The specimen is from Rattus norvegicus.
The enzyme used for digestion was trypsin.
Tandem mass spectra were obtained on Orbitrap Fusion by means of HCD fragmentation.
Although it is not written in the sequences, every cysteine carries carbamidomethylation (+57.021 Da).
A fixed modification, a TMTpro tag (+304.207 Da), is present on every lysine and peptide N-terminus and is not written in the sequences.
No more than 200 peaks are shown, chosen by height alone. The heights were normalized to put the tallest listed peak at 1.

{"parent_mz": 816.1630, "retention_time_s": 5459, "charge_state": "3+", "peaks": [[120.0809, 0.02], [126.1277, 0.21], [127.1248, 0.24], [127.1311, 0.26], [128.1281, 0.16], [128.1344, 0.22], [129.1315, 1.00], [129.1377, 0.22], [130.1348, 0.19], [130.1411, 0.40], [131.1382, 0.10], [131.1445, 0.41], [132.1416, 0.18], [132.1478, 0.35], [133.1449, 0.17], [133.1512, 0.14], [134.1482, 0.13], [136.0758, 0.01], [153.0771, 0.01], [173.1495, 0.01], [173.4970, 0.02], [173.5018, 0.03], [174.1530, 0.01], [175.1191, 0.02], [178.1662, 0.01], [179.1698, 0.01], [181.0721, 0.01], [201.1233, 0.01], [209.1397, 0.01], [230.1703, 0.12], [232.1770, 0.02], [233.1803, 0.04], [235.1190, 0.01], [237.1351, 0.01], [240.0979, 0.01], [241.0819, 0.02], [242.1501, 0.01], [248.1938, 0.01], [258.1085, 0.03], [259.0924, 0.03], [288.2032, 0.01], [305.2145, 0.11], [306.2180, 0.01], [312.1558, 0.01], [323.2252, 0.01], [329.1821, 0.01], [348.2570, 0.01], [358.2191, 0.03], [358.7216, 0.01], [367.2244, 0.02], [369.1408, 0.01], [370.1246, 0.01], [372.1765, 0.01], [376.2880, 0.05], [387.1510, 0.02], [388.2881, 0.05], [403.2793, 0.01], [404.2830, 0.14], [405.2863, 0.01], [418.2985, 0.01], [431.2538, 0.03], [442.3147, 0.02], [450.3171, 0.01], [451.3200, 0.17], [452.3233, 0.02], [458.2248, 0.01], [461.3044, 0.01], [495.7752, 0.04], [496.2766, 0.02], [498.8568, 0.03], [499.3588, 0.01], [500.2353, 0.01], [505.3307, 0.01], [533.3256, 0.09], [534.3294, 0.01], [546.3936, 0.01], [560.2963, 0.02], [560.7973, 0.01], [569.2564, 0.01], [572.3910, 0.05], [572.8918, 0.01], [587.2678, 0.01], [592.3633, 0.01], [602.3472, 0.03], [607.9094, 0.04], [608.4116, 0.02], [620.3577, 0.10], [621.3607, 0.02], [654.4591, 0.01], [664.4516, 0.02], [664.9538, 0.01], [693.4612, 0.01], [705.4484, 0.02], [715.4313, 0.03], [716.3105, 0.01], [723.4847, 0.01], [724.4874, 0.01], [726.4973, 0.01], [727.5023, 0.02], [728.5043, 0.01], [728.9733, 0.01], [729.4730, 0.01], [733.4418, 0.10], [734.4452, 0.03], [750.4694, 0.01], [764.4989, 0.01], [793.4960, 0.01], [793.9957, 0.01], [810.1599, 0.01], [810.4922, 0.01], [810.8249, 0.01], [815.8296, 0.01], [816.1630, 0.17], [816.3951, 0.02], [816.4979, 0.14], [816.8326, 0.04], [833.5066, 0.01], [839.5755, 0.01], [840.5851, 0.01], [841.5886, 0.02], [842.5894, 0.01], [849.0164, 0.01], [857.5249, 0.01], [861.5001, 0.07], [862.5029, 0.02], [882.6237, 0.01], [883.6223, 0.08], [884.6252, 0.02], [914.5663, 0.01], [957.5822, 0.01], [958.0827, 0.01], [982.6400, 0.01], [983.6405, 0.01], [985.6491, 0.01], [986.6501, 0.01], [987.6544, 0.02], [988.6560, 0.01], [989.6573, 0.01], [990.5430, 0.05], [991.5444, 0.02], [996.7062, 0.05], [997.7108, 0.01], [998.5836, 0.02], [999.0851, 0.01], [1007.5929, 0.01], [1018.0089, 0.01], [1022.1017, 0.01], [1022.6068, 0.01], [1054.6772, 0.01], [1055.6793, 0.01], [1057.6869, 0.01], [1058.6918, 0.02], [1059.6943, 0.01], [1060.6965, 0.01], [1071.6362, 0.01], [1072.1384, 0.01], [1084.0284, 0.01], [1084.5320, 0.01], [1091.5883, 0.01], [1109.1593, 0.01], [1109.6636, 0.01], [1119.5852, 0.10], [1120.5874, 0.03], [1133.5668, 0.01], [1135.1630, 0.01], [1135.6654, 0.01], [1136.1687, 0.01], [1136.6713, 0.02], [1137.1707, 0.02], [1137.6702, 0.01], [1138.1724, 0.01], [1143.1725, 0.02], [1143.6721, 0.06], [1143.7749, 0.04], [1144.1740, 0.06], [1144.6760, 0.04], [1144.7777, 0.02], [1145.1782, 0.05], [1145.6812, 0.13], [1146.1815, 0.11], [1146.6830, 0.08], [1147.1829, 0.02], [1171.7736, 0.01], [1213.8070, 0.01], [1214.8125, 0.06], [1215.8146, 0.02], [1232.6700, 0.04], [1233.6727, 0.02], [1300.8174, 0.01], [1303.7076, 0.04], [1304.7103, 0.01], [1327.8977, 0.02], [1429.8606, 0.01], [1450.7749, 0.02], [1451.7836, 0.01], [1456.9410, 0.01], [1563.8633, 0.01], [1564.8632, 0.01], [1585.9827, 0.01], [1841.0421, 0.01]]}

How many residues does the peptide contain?
A total of 13 residues.

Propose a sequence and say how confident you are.
#1 VESLQEEIAFLKK (99%)

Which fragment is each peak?
129.1315 is reporter | 131.1445 is reporter | 130.1411 is reporter | 132.1478 is reporter | 127.1311 is reporter | 127.1248 is reporter | 128.1344 is reporter | 129.1377 is reporter | 126.1277 is reporter | 130.1348 is reporter | 132.1416 is reporter | 816.1630 is p³⁺ | 133.1449 is reporter | 451.3200 is y1 | 128.1281 is reporter | 404.2830 is b1 | 133.1512 is reporter | 816.4979 is p³⁺ isotope | 134.1482 is reporter | 305.2145 is intact tag | 620.3577 is b3 | 131.1382 is reporter | 1119.5852 is b7 | 733.4418 is b4 | 533.3256 is b2 | 883.6223 is y2 | 861.5001 is b5 | 1214.8125 is y5 | 990.5430 is b6 | 376.2880 is a1 | 572.3910 is y4²⁺ | 996.7062 is y3 | 1143.7749 is y4 | 1232.6700 is b8 | 816.8326 is p³⁺ 2nd isotope | 607.9094 is y5²⁺ | 1303.7076 is b9 | 1120.5874 is b7 isotope | 602.3472 is b3-H2O | 498.8568 is y3²⁺ | 258.1085 is internal-QE | 734.4452 is b4 isotope | 715.4313 is b4-H2O | 259.0924 is internal-EE | 452.3233 is y1 isotope | 664.4516 is y6²⁺ | 998.5836 is b12²⁺ | 1450.7749 is b10 | 442.3147 is y2²⁺ | 1215.8146 is y5 isotope | 387.1510 is internal-QEE | 1233.6727 is b8 isotope | 621.3607 is b3 isotope | 1144.7777 is y4 isotope | 120.0809 is Imm-F | 705.4484 is a4 | 1327.8977 is y6 | 241.0819 is internal-EE-H2O | 884.6252 is y2 isotope | 862.5029 is b5 isotope | 608.4116 is y5²⁺ isotope | 991.5444 is b6 isotope | 1022.1017 is y12²⁺ | 505.3307 is a2 | 997.7108 is y3 isotope | 592.3633 is a3 | 1304.7103 is b9 isotope | 1585.9827 is y8 | 405.2863 is b1 isotope | 999.0851 is b12²⁺ isotope | 764.4989 is internal-AFLK | 793.4960 is y8²⁺ | 664.9538 is y6²⁺ isotope | 810.1599 is p-H2O³⁺ | 728.9733 is y7²⁺ | 572.8918 is y4²⁺ isotope | 1451.7836 is b10 isotope | 534.3294 is b2 isotope | 546.3936 is internal-LK | 1091.5883 is a7 | 329.1821 is internal-SLQ | 810.4922 is p-H2O³⁺ isotope | 957.5822 is y11²⁺ | 1563.8633 is b11 | 833.5066 is a5 | 1456.9410 is y7 | 306.2180 is intact tag isotope | 793.9957 is y8²⁺ isotope | 1022.6068 is y12²⁺ isotope | 810.8249 is p-H2O³⁺ 2nd isotope | 242.1501 is internal-LQ | 458.2248 is internal-ESLQ | 958.0827 is y11²⁺ isotope | 693.4612 is internal-FLK | 499.3588 is y3²⁺ isotope | 857.5249 is y9²⁺ | 500.2353 is internal-LQEE | 201.1233 is internal-SL | 240.0979 is internal-QE-H2O | 849.0164 is y9-NH3²⁺ | 369.1408 is internal-QEE-H2O | 372.1765 is internal-EEI | 1564.8632 is b11 isotope | 729.4730 is y7²⁺ isotope

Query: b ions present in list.
b1, b2, b3, b4, b5, b6, b7, b8, b9, b10, b11 and b12.

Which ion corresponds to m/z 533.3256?
The peak at m/z 533.3256 belongs to b2, i.e. the first 2 residues (VE), charge 1+.

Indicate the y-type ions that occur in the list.
y1, y2, y3, y4, y5, y6, y7, y8, y9, y11 and y12.